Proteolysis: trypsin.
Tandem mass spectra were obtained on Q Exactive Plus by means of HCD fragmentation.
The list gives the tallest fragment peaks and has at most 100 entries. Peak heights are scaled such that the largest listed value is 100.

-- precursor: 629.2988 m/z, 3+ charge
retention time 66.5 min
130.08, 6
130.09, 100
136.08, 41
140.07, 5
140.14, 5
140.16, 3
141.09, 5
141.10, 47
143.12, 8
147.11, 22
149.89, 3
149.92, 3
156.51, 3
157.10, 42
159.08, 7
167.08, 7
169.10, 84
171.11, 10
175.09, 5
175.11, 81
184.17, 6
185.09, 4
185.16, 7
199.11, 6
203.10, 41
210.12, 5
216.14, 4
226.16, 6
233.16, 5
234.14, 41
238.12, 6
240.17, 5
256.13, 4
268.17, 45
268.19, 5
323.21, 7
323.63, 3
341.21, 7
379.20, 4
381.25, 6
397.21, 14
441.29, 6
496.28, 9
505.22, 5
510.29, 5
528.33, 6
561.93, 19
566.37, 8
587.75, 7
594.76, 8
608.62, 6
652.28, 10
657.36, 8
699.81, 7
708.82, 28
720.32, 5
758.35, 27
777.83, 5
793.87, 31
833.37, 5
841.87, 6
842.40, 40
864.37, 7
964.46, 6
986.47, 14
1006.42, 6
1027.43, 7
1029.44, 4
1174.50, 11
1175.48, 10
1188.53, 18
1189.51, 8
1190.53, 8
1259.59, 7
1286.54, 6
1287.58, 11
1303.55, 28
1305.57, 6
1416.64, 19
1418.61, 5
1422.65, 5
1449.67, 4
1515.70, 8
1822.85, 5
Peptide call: TTPAVLDSDGSYFLYSK with a sodium ion in place of a proton (+21.982 Da) (unlocalised) [90%]
Neutral mass: 1884.875 Da
Ion assignments: 130.09 [y1-NH3], 136.08 [imm. Y], 141.10 [PA-CO internal], 143.12 [AV-CO internal], 147.11 [y1], 169.10 [PA internal], 171.11 [AV internal], 175.11 [a2], 185.09 [b2-H2O], 199.11 [y3++], 203.10 [b2], 216.14 [y2-H2O], 234.14 [y2], 268.17 [PAV internal], 379.20 [y3-H2O], 381.25 [PAVL internal], 397.21 [y3], 496.28 [PAVLD internal], 510.29 [y4], 561.93 [y15+++], 594.76 [y10++], 652.28 [y11++], 657.36 [y5], 699.81 [y12-H2O++], 708.82 [y12++], 758.35 [y13++], 793.87 [y14++], 842.40 [y15++], 964.46 [y8], 1188.53 [y10], 1303.55 [y11], 1416.64 [y12], 1515.70 [y13]